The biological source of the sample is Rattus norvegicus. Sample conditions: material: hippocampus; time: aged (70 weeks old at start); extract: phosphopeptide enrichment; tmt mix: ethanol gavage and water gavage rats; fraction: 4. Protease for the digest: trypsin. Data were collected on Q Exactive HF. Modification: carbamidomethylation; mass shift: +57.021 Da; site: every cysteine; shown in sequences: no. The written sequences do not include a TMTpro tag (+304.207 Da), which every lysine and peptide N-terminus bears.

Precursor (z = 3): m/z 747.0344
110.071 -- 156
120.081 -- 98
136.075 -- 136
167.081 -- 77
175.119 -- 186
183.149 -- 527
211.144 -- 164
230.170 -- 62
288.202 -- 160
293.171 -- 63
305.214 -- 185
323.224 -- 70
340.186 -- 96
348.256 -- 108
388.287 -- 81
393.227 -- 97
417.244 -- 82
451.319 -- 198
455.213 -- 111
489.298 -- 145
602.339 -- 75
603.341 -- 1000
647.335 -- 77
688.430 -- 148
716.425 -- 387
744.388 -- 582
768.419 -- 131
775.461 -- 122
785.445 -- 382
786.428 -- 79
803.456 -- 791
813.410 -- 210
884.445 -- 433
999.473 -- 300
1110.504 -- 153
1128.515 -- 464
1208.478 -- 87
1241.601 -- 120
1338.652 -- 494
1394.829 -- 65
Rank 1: PSNLSPIEDAS[Phospho]PTEELR [99%]
Error: +3.2 ppm | Share of listed intensity explained: 82% | Neutral mass: 2238.081 Da | Peptide ends: one end was not made by the enzyme | Residues the ladder does not order: P1-S2, P6-S11, T13-E14
Peaks accounted for:
b3	603.34
b5	803.46
y6	744.39
internal PI-CO	183.15
y12-H3PO4	1338.65
y10-H3PO4	1128.52
y8-H3PO4	884.45
b4	716.43
b5-H2O	785.45
y9-H3PO4	999.47
y7-H3PO4	813.41
y1	175.12
tag ion	305.21
internal PI	211.14
y2	288.20
a4	688.43
b2	489.30
a5	775.46
y11-H3PO4	1241.60
internal PIED	455.21
internal PIE	340.19
y10-H2O	1208.48
y3	417.24
b5-NH3	786.43
y5	647.34